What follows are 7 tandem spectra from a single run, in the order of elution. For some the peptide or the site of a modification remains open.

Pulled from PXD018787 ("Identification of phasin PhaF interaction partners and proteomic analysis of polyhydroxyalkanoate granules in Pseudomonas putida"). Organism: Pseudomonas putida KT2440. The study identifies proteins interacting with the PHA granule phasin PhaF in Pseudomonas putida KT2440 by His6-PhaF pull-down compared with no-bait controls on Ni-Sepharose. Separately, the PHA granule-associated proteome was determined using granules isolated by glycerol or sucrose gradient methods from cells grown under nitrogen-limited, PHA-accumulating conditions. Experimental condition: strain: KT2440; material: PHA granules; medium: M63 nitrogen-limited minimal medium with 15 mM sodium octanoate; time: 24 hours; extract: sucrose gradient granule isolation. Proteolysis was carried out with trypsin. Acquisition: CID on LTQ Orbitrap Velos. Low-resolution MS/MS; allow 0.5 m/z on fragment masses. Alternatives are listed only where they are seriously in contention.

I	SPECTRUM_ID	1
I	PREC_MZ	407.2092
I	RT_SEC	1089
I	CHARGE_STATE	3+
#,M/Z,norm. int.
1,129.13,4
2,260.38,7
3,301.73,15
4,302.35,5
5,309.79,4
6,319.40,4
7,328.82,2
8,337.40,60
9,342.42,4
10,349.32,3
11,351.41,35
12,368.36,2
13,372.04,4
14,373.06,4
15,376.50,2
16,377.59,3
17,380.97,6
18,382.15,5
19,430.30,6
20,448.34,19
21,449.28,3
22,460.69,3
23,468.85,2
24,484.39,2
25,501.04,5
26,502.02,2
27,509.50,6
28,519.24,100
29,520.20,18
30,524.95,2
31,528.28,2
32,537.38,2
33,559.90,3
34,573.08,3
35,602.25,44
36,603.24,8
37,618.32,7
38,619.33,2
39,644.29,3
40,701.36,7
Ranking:
1) KTAED[Carbamidomethyl]VAETAK 25%
2) KTAE[Carbamidomethyl]DVAETAK 25%
3) [Carbamidomethyl]-KTAEDVAETAK 15%
4) K[Carbamidomethyl]TAEDVAETAK 5%
Peak identities (first sequence): y1-18 (129.13) | y5^2 (260.38) | b5^2 (301.73) | y6^2 (309.79) | b6^2 (351.41) | y4 (448.34) | y4 M+1 (449.28) | y5 (519.24) | y5 M+1 (520.20) | b5 (602.25) | b5 M+1 (603.24) | y6 (618.32) | y6 M+1 (619.33) | b6 (701.36)

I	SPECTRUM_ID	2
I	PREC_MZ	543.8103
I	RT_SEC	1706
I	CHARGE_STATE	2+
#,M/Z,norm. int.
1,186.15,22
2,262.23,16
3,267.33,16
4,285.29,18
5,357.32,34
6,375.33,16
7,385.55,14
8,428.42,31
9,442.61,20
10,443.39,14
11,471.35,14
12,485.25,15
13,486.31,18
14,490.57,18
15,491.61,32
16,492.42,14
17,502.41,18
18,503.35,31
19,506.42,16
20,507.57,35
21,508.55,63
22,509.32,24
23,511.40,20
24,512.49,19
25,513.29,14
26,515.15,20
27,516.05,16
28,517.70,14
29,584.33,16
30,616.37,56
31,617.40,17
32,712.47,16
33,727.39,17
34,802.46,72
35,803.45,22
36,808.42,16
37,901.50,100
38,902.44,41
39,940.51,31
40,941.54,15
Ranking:
1) GKVE[Carbamidomethyl]IQLDK 90%
Peak identities: b2 (186.15) | y2 (262.23) | b3-18 (267.33) | b3 (285.29) | y3 (375.33) | b4 (471.35) | y4-17 (486.31) | y4 (503.35) | b5 (584.33) | y5 (616.37) | y5 M+1 (617.40) | b6 (712.47) | y6 (802.46) | y6 M+1 (803.45) | b7-17 (808.42) | y7 (901.50) | y7 M+1 (902.44) | b8 (940.51) | b8 M+1 (941.54)

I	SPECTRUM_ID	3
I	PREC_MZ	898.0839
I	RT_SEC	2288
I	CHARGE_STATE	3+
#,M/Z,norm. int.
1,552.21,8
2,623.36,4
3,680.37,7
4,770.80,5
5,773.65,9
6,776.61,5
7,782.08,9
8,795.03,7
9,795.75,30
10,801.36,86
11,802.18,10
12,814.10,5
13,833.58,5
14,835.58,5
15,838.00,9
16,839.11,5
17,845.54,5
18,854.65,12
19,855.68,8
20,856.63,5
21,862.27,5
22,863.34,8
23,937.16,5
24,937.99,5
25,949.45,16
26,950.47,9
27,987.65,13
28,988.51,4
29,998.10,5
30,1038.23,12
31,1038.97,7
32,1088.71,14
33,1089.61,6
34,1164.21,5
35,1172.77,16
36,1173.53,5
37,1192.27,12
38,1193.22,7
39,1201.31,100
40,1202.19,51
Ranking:
1) QYPQTTTVVEGHTDSVGPD[Carbamidomethyl]AYNQK 30%
Peak identities: y4 (552.21) | y5 (623.36) | y14^2 (773.65) | y22^3 (801.36) | y15^2 (838.00) | b16-18^2 (863.34) | y17^2 (937.16) | y8 (949.45) | y8 M+1 (950.47) | y18^2 (987.65) | y19^2 (1038.23) | y20^2 (1088.71) | y22-18^2 (1192.27) | y22^2 (1201.31)

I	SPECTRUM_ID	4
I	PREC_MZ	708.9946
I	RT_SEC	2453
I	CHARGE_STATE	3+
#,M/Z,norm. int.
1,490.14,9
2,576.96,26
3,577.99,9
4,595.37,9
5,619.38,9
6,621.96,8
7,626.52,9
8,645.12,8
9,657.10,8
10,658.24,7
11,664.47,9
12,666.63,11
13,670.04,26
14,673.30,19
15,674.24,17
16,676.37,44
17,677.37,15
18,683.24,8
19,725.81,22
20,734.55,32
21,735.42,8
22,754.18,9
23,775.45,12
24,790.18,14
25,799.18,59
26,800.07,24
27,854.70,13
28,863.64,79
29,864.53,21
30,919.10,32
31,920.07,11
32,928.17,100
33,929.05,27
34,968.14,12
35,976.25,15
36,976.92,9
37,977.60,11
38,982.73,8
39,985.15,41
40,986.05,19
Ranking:
1) [Carbamidomethyl]-VNEEEESVGLDLAQHNER 75%
Peak identities: y13^3 (490.14) | y10^2 (576.96) | y11^2 (626.52) | y12^2 (670.04) | y5 (683.24) | y13^2 (734.55) | y6 (754.18) | y14^2 (799.18) | b15^2 or y15-18^2 (854.70) | y15^2 (863.64) | y16^2 (928.17) | b17^2 or y17-18^2 (976.25) | y17^2 (985.15)

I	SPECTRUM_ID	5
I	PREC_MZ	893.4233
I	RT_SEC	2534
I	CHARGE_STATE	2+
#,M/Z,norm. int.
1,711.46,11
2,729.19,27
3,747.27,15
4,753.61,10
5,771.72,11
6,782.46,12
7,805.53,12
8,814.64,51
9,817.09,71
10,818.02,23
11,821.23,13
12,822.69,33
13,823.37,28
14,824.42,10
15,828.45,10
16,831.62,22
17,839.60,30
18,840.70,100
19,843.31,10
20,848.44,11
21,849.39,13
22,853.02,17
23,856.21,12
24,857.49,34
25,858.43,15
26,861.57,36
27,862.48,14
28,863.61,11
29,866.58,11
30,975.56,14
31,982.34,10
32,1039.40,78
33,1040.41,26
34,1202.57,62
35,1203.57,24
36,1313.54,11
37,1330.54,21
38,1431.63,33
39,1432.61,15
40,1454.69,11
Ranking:
1) TGPVTQYGD[Carbamidomethyl]M[Oxidation]QFIGAK 20%
2) TGPVTQYGDM[Oxidation]QFIGAK[Carbamidomethyl] 10%
Peak identities (first sequence): b7 (747.27) | y14^2 (814.64) | y8 (982.34) | y9 (1039.40) | y9 M+1 (1040.41) | y10 (1202.57) | y10 M+1 (1203.57) | y11-17 (1313.54) | y11 (1330.54) | y12 (1431.63) | y12 M+1 (1432.61)

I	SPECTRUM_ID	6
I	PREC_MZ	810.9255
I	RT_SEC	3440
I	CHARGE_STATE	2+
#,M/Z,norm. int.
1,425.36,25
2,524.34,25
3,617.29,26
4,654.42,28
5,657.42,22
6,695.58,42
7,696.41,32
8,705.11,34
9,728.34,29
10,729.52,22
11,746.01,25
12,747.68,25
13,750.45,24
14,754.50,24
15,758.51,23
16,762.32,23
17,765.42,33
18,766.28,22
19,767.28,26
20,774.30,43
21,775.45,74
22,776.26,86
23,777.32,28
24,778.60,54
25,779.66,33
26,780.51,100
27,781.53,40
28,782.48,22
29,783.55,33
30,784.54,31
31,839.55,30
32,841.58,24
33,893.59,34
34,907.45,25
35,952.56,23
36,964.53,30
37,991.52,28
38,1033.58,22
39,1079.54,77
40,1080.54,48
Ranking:
1) [Carbamidomethyl]-VGQTVDAIYTEVLR 30%
Peak identities: b5-18 (524.34) | y5 (617.29) | b6 (657.42) | b7 (728.34) | y6-18 (762.32) | y6 (780.51) | y6 M+1 (781.53) | y7 (893.59) | y8 (964.53) | y9 (1079.54) | y9 M+1 (1080.54)

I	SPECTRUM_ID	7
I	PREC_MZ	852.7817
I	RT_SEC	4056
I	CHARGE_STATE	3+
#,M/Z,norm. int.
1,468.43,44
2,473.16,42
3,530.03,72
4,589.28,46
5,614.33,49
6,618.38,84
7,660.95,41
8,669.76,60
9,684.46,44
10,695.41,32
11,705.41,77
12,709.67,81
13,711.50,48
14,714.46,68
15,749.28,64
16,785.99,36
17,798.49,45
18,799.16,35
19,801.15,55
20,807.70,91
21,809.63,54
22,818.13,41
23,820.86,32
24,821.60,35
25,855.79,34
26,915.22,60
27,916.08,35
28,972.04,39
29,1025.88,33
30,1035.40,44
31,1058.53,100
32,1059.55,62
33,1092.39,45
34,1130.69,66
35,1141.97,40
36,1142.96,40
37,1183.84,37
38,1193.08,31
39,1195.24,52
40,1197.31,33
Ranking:
1) DGSIAGLLGASPGASTAAPIM[Oxidation]LDVLN[Deamidated]K 70%
2) DGSIAGLLGASPGASTAAPIM[Oxidation]LDVLNK via the M+1 peak 10%
Peak identities (first sequence): y5 (589.28) | b7 (614.33) | y13^2 (695.41) | b18^2 (749.28) | y20^2 (972.04) | y10 (1130.69) | y25^2 (1193.08)